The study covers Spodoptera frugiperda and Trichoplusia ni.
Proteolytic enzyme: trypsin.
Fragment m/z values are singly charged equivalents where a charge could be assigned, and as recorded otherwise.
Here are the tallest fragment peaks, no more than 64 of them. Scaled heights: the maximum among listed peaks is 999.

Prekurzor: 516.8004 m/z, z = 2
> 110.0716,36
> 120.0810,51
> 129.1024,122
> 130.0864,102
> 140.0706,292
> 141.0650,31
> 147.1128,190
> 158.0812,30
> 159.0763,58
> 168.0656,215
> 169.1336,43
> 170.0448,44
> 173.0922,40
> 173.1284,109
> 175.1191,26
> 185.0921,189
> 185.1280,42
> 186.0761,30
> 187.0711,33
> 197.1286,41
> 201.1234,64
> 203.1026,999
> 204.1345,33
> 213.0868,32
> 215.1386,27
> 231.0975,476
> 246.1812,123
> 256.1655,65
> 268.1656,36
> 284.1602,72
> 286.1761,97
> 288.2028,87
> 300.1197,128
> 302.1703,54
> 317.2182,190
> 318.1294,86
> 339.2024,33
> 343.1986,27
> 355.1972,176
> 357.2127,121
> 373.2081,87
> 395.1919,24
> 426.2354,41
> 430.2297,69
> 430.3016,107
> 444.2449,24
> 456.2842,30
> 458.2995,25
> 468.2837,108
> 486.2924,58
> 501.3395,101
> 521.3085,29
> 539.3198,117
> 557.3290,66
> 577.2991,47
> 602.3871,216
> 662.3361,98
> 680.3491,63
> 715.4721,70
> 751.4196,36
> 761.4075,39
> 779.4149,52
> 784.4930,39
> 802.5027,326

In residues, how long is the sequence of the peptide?
A total of 10 residues.

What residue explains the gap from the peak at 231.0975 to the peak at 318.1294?
The residue mass of serine (S) is 87.0320, which matches the gap of 87.0319.

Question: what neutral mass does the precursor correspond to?
Mass (neutral) 1031.586 Da, computed as (m/z − 1.00728) × 2.

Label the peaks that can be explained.
147.1128 y(1), 246.1812 y(2), 317.2182 y(3), 430.3016 y(4), 501.3395 y(5), 602.3871 y(6), 715.4721 y(7), 802.5027 y(8), 231.0975 b(2), 318.1294 b(3), 129.1024 y(1)-H2O, 130.0864 y(1)-NH3, 784.4930 y(8)-H2O, 213.0868 b(2)-H2O, 300.1197 b(3)-H2O, 203.1026 a(2), 173.0922 internal-TA, 173.1284 internal-SL-CO, 185.1280 internal-AL, 197.1286 internal-LT-H2O, 201.1234 internal-SL, 215.1386 internal-LT, 256.1655 internal-ALA, 268.1656 internal-LTA-H2O, 284.1602 internal-SLT-H2O, 286.1761 internal-LTA, 302.1703 internal-SLT, 357.2127 internal-TALA, 373.2081 internal-SLTA

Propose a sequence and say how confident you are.
TESLTALAVK
Match probability: 99%